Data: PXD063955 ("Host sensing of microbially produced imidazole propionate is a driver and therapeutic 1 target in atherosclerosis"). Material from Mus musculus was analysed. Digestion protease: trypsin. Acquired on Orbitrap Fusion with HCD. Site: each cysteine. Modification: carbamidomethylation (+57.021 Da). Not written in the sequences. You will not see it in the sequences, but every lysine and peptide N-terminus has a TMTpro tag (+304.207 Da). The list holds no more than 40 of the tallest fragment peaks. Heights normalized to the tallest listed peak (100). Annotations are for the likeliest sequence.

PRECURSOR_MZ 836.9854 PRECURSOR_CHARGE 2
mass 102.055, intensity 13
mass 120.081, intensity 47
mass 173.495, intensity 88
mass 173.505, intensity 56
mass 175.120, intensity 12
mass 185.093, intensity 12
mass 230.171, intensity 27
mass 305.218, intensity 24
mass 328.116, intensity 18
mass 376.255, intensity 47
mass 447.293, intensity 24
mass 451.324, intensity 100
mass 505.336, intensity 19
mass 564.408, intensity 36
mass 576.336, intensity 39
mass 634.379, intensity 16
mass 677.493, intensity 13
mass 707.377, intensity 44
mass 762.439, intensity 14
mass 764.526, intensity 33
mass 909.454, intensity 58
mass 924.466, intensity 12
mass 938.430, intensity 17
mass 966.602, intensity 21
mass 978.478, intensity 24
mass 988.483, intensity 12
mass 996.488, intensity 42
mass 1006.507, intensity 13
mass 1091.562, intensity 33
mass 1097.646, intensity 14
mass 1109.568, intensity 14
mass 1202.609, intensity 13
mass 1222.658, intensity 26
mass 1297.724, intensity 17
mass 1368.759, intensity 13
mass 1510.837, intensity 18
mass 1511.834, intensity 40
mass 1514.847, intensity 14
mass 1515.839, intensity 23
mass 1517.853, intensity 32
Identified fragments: y1 = 451.324, y2 = 564.408, y3 = 677.493, y4 = 764.526, y6 = 966.602, y7 = 1097.646, y9 = 1297.724, b1 = 376.255, b2 = 447.293, b3 = 576.336, b4 = 707.377, b6 = 909.454, b7 = 996.488, b8 = 1109.568, b9 = 1222.658, b7-H2O = 978.478, b8-H2O = 1091.562, immonium E = 102.055, cleaved tag = 305.218
Leading candidate: AAEMMASLLK
Match confidence: 99%
Other candidates: none close
Mods: only the fixed ones
Elemental formula: C61[13C]14H131N13[15N]4O20S2
Mass error: +0.8 ppm
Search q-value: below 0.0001
Source protein: Kinesin-1 heavy chain (Kif5b, Q61768)
Location: 551-560
Order not shown by the fragments: M5-A6